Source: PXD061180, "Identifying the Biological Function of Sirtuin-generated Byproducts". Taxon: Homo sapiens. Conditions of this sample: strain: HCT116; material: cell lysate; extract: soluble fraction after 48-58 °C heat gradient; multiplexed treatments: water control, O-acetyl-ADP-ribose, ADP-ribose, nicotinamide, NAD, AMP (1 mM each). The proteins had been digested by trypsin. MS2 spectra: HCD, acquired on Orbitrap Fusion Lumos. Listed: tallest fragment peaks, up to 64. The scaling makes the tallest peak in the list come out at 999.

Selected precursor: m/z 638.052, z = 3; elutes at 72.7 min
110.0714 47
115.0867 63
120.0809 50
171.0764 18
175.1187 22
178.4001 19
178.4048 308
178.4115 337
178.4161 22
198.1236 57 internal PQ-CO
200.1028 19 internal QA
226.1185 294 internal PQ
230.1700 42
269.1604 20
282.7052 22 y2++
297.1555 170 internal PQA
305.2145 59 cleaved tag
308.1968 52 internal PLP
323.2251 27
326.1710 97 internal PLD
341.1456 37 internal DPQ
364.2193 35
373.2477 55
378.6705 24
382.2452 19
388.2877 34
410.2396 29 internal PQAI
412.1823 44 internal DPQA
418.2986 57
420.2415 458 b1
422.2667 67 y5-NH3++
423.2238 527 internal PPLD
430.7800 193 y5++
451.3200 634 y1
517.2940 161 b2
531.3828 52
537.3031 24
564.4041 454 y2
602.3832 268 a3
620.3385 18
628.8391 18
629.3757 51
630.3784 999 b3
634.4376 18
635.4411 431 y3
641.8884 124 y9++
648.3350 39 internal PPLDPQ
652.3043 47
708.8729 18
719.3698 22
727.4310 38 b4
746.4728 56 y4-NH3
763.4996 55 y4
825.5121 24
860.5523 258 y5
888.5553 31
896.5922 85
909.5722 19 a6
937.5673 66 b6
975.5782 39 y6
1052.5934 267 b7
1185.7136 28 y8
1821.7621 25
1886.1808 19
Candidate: (+304.21)-DPLPPLDPQAIK(+304.21)
Certainty: 0.99
Explained intensity: 79%
Bond coverage: 10 of 11
From protein: Stalled ribosome sensor GCN1 (GCN1, Q92616)
Observed mass: 1911.134 Da